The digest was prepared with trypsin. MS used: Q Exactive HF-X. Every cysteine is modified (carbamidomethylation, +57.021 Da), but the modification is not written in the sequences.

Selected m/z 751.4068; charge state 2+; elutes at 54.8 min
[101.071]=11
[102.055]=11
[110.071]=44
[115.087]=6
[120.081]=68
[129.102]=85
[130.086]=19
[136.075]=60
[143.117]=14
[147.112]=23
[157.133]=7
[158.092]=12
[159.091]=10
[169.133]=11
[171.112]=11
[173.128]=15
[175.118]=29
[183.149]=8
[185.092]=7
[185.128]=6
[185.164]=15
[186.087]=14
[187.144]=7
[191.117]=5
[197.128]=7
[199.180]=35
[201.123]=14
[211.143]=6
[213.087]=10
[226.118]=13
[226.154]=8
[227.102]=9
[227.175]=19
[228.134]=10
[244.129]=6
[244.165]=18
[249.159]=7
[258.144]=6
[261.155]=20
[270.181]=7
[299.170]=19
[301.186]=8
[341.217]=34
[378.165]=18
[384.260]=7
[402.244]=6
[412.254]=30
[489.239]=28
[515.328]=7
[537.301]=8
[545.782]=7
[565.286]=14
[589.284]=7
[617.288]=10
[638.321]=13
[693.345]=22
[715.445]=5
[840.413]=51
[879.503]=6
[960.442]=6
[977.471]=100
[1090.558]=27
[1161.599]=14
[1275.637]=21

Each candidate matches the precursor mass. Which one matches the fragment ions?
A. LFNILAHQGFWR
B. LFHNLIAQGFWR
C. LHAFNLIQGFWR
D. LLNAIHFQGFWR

Answer: D
Ion matches (b and y): 4 for A, 4 for B, 3 for C and 14 for D.

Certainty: almost certain, 99%
Fragment ions: 977.471 [y7], 120.081 [F immonium], 840.413 [y6], 110.071 [H immonium], 199.180 [a2], 341.217 [b3], 412.254 [b4], 175.118 [y1], 489.239 [y7^2], 1090.558 [y8], 693.345 [y5], 1275.637 [y10], 227.175 [b2], 299.170 [LNA internal], 186.087 [NA internal], 1161.599 [y9], 565.286 [y4], 638.321 [y10^2], 158.092 [y1-NH3], 101.071 [Q immonium], 228.134 [LN internal], 159.091 [W immonium], 384.260 [a4], 157.133 [AI-CO internal], 545.782 [y8^2], 960.442 [y7-NH3], 185.128 [AI internal]